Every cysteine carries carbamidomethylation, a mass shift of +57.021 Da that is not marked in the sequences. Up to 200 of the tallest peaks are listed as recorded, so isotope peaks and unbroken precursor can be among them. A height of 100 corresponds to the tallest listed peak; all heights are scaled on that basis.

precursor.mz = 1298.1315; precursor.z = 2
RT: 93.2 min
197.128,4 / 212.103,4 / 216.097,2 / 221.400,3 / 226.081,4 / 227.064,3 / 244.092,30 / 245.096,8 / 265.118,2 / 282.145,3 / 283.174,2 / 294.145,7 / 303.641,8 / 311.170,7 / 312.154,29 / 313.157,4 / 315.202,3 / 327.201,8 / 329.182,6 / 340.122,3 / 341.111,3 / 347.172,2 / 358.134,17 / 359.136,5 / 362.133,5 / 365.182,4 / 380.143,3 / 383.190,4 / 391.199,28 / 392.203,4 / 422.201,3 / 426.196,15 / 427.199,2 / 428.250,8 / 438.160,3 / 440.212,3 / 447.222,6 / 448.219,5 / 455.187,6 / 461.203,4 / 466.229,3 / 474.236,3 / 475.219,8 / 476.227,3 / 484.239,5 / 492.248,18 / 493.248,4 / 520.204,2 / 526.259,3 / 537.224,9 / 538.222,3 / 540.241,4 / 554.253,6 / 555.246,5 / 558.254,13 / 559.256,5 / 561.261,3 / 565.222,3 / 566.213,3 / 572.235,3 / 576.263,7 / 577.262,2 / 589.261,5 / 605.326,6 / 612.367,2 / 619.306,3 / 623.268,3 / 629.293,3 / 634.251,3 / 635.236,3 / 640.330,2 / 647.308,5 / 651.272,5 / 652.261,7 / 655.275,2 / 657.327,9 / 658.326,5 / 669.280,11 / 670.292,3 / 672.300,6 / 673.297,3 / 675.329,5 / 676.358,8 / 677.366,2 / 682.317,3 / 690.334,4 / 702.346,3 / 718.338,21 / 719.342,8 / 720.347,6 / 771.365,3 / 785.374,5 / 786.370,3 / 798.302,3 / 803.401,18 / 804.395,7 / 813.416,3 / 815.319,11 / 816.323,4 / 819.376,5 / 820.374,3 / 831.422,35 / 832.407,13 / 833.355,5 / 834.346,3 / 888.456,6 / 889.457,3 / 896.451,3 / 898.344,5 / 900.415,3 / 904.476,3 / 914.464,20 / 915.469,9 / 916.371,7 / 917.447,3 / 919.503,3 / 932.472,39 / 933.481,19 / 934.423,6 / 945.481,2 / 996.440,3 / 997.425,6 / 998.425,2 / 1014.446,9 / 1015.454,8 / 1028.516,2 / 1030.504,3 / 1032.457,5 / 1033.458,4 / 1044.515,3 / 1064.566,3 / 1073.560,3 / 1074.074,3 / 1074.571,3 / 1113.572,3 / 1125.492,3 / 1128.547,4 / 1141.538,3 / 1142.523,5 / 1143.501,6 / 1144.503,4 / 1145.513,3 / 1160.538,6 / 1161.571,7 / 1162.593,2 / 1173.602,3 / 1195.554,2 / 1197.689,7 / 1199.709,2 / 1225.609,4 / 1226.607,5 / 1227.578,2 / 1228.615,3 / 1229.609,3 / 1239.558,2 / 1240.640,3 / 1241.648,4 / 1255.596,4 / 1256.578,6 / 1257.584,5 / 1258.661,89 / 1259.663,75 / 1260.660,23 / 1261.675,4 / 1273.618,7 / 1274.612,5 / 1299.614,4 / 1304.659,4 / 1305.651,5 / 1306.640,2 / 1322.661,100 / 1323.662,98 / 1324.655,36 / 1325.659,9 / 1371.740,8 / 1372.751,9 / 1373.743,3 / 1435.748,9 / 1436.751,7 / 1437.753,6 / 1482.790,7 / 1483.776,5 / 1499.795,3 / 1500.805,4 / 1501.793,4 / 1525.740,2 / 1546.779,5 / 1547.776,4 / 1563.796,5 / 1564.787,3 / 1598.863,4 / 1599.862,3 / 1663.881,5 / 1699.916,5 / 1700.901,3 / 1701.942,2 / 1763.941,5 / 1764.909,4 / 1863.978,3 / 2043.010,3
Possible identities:
1. NENPVDYTVQIPPSTTYAITPM[Oxidation]K (confident)
Modified residues: oxidation on M22; Formula: C115H179N27O39S; Error: -3.5 ppm; Share of listed intensity explained: 64%; Precursor neutral mass: 2594.248 Da; Residues the ladder does not order: N1-E2, T8-V9, S14-Y17, M22-K23
Marked peaks: 197.128 [PV internal], 212.103 [NP internal], 216.097 [a(2)], 226.081 [b(2)-H2O], 227.064 [b(2)-NH3], 244.092 [b(2)], 245.096 [PM[Oxidation] internal], 265.118 [YT internal], 282.145 [PPS internal], 294.145 [y(2)], 311.170 [NPV internal], 312.154 [PVD internal], 313.157 [PVD internal iso1], 327.201 [y(3)-CH4SO], 329.182 [TVQ internal], 340.122 [b(3)-H2O], 341.111 [b(3)-NH3], 358.134 [b(3)], 359.136 [b(3) iso1], 362.133 [DYT-H2O internal], 380.143 [DYT internal], 383.190 [PPST internal], 391.199 [y(3)], 392.203 [y(3) iso1], 426.196 [NPVD internal], 427.199 [NPVD internal iso1], 428.250 [y(4)-CH4SO], 438.160 [b(4)-NH3], 440.212 [ENPV internal], 455.187 [b(4)], 474.236 [y(4)-H2O], 475.219 [y(4)-NH3], 476.227 [y(4)-NH3 iso1], 484.239 [PPSTT internal], 492.248 [y(4)], 493.248 [y(4) iso1], 526.259 [a(5)], 537.224 [b(5)-NH3], 554.253 [b(5)], 576.263 [PVDYT internal], 577.262 [PVDYT internal iso1], 605.326 [y(5)], 612.367 [y(6)-CH4SO], 651.272 [b(6)-H2O], 652.261 [b(6)-NH3], 669.280 [b(6)], 675.329 [PVDYTV internal], 676.358 [y(6)], 677.366 [y(6) iso1], 815.319 [b(7)-NH3], 816.323 [b(7)-NH3 iso1], 916.371 [b(8)-NH3], 1014.446 [b(9)-H2O], 1015.454 [b(9)-H2O iso1], 1032.457 [b(9)], 1033.458 [b(9) iso1], 1128.547 [y(10)], 1142.523 [b(10)-H2O], 1143.501 [b(10)-NH3], 1144.503 [b(10)-NH3 iso1], 1145.513 [b(10)-NH3 iso2], 1225.609 [y(11)], 1226.607 [y(11) iso1], 1255.596 [b(11)-H2O], 1256.578 [b(11)-NH3], 1257.584 [b(11)-NH3 iso1], 1258.661 [y(12)-CH4SO], 1259.663 [y(12)-CH4SO iso1], 1260.660 [y(12)-CH4SO iso2], 1273.618 [b(11)], 1274.612 [b(11) iso1], 1304.659 [y(12)-H2O], 1305.651 [y(12)-NH3], 1322.661 [y(12)], 1323.662 [y(12) iso1], 1324.655 [y(12) iso2], 1325.659 [y(12) iso3], 1371.740 [y(13)-CH4SO], 1372.751 [y(13)-CH4SO iso1], 1373.743 [y(13)-CH4SO iso2], 1435.748 [y(13)], 1436.751 [y(13) iso1], 1437.753 [y(13) iso2], 1499.795 [y(14)-CH4SO], 1500.805 [y(14)-CH4SO iso1], 1546.779 [y(14)-NH3], 1547.776 [y(14)-NH3 iso1], 1563.796 [y(14)], 1564.787 [y(14) iso1], 1598.863 [y(15)-CH4SO], 1599.862 [y(15)-CH4SO iso1], 1699.916 [y(16)-CH4SO], 1763.941 [y(16)]

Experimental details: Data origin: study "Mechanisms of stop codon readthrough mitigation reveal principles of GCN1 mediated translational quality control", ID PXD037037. The study's record names Caenorhabditis elegans and Homo sapiens. Protease used: trypsin. Fragmentation by HCD; spectra measured on Q Exactive HF.